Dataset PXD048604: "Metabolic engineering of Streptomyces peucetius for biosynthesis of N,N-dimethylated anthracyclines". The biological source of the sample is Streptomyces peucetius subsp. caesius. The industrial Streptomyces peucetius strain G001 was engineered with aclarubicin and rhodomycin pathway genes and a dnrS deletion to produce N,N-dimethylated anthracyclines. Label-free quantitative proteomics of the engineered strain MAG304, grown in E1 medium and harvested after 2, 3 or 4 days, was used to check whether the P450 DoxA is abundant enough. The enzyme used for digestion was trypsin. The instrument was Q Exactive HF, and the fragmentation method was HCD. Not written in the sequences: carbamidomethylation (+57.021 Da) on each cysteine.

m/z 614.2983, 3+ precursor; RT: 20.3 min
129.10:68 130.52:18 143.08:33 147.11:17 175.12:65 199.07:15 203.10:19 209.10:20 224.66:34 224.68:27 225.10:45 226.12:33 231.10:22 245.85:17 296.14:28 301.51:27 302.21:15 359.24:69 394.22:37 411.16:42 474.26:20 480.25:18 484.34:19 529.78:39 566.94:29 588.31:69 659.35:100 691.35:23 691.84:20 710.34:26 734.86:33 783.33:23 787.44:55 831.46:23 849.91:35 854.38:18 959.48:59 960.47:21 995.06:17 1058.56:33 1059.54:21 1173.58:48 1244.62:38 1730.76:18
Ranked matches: {"AATESHADVGDKANDAIR": "99%"}
Calculated mass: 1839.8711 Da
Intensity explained: 71%
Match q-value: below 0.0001
Order not shown by the fragments: T3-E4, G10-D11, A16-I17
Interpreted peaks: 143.08 [b_2] | 175.12 [y_1] | 203.10 [int TE-CO] | 209.10 [int HA] | 225.10 [int SH] | 226.12 [b_3-H2O] | 231.10 [int TE] | 296.14 [int SHA] | 359.24 [y_3] | 394.22 [y_7 2+] | 411.16 [int SHAD] | 474.26 [y_4] | 480.25 [y_9 2+] | 529.78 [y_10 2+] | 566.94 [y_16 3+] | 588.31 [y_5] | 659.35 [y_6] | 691.35 [y_13 2+] | 734.86 [y_14 2+] | 783.33 [b_8] | 787.44 [y_7] | 849.91 [y_16 2+] | 959.48 [y_9] | 1058.56 [y_10] | 1173.58 [y_11] | 1244.62 [y_12]